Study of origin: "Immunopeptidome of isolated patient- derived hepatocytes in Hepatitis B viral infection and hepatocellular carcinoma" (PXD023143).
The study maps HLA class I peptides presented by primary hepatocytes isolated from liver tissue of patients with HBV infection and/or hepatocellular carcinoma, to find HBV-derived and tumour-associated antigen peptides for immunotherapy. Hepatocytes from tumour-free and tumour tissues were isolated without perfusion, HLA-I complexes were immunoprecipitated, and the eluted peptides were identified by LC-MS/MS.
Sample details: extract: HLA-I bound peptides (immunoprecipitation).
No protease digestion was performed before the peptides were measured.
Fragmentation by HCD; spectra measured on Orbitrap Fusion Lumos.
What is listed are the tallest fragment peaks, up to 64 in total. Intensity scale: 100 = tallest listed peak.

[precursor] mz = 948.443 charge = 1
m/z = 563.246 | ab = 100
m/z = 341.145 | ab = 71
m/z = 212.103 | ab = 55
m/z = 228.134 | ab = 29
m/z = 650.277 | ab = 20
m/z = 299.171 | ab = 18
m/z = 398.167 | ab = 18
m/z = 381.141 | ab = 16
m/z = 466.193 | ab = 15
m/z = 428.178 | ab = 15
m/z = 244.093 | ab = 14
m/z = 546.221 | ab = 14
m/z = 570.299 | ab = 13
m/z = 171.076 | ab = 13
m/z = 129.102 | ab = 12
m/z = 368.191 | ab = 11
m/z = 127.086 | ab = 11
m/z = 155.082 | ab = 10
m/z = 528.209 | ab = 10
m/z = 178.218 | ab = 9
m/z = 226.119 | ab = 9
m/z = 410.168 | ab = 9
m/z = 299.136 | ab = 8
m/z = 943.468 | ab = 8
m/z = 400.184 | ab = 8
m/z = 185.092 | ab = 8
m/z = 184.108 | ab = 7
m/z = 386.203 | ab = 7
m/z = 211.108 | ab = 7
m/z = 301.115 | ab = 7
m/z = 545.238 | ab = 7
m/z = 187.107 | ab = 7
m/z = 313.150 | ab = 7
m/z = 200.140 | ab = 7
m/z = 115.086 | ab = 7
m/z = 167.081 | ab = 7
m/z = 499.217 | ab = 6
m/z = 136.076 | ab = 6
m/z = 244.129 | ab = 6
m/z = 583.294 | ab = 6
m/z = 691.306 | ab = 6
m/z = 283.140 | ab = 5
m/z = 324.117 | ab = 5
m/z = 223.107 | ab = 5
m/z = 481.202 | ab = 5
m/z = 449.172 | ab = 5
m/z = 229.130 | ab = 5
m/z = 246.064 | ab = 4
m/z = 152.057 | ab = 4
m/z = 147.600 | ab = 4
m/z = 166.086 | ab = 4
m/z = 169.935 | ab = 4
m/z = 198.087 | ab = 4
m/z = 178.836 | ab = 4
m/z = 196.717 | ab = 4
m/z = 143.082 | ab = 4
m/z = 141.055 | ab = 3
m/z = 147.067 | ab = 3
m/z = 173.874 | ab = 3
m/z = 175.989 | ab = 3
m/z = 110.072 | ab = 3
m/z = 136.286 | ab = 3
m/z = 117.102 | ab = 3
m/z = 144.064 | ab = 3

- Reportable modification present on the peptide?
  None.

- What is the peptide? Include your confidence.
  VQASPNEGF (very strong)

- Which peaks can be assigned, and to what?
  166.09	y1
223.11	y2
466.19	y4
563.25	y5
650.28	y6
228.13	b2
299.17	b3
386.20	b4
545.24	y5-H2O
546.22	y5-NH3
368.19	b4-H2O
200.14	a2
299.14	int. SPN
301.12	int. NEG
341.15	int. PNE
398.17	int. PNEG
428.18	int. SPNE

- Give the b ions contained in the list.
  b2, b3 and b4.

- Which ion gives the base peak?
  m/z 563.246: y5, the last 5 residues (PNEGF), charge 1+.